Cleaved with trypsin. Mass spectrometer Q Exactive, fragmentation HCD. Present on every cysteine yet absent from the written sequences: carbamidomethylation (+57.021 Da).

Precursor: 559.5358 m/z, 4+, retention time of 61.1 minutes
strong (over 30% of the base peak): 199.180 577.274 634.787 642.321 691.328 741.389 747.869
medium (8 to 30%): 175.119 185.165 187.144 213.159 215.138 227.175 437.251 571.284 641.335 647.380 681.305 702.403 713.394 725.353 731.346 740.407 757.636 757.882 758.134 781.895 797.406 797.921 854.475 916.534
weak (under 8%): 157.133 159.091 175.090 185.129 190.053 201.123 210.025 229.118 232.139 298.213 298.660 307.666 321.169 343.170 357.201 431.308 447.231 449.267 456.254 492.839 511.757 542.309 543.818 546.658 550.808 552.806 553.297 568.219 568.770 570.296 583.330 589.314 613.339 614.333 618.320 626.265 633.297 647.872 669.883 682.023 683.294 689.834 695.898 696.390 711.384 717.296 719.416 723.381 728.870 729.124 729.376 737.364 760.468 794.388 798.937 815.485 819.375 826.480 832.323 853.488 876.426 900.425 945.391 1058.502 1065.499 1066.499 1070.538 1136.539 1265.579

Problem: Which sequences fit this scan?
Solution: ARDIN(+0.98)AVLIDMERQGDVYR - 0.98

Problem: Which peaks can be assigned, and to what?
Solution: 175.119 (y1), 185.165 (internal VL-CO), 199.180 (internal LI-CO), 201.123 (internal DI-CO), 213.159 (internal VL), 227.175 (internal LI), 229.118 (internal DI), 343.170 (b3), 437.251 (y3), 447.231 (y7++), 456.254 (b4), 511.757 (y8++), 568.770 (y9-NH3++), 571.284 (b5), 577.274 (y9++), 626.265 (y10-NH3++), 634.787 (y10++), 642.321 (b6), 691.328 (y11++), 713.394 (a7), 723.381 (b7-H2O), 737.364 (y6), 741.389 (b7), 747.869 (y12++), 797.406 (y13++), 826.480 (a8), 854.475 (b8), 876.426 (y7-NH3)

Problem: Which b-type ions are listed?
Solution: b3, b4, b5, b6, b7 and b8.

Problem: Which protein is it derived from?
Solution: Double-stranded RNA-specific adenosine deaminase (ADAR, P55265), residues 327 to 345.

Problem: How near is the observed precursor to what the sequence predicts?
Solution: theoretical_mz=559.5351; error=+1.2 ppm.